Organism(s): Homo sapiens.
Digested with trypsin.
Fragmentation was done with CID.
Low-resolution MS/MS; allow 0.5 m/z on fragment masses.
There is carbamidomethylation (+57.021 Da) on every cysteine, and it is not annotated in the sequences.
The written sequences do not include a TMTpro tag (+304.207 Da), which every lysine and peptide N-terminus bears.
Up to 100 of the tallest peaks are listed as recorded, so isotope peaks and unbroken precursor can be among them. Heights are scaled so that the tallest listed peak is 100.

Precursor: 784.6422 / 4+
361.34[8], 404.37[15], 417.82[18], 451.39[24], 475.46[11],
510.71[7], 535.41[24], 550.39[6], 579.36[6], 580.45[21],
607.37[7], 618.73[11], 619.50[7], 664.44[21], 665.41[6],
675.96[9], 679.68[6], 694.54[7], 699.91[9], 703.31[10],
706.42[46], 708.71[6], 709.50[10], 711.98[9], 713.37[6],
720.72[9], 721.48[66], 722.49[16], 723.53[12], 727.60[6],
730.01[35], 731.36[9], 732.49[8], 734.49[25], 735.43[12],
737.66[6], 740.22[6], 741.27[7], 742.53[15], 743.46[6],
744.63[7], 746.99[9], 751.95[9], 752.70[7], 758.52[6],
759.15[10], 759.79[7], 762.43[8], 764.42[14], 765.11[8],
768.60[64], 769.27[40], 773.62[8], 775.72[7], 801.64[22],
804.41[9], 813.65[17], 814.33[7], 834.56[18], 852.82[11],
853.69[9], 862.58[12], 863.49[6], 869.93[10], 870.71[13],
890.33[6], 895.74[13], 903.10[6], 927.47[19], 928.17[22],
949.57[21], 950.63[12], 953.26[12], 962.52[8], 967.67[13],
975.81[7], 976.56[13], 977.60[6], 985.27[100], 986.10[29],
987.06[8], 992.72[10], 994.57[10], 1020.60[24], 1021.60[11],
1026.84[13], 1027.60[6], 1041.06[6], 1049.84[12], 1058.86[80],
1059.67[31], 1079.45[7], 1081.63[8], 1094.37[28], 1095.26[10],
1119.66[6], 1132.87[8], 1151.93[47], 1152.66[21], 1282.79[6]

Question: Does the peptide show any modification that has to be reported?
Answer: Yes. Modification list: oxidation on M12.

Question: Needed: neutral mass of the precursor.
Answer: 3134.540 Da, from (m/z − 1.00728) × 4.

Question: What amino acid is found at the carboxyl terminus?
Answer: Arginine [R].

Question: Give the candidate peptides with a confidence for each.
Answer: VMEGLDAFDDLM[+15.9949]QHTHIQPWYLR
Chance of being right: 99%

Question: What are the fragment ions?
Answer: 404.37 is b1, 451.39 is y3, 535.41 is b2, 607.37 is y9^2+, 664.44 is b3, 665.41 is b3 isotope, 675.96 is y10^2+, 706.42 is y16^3+, 721.48 is b4, 722.49 is b4 isotope, 730.01 is y17^3+, 734.49 is y5, 735.43 is y5 isotope, 746.99 is b11-H2O^2+, 813.65 is y12^2+, 834.56 is b5, 862.58 is y6, 863.49 is y6 isotope, 869.93 is y13^2+, 927.47 is y14^2+, 949.57 is b6, 950.63 is b6 isotope, 985.27 is y15^2+, 1020.60 is b7, 1021.60 is b7 isotope, 1058.86 is y16^2+, 1094.37 is y17^2+, 1151.93 is y18^2+, 1282.79 is b9

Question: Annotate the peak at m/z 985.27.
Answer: The peak at m/z 985.27 comes from y15^2+, that is, the last 15 residues (DDLMQHTHIQPWYLR), charge 2+.

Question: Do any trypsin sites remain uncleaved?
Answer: Zero missed sites.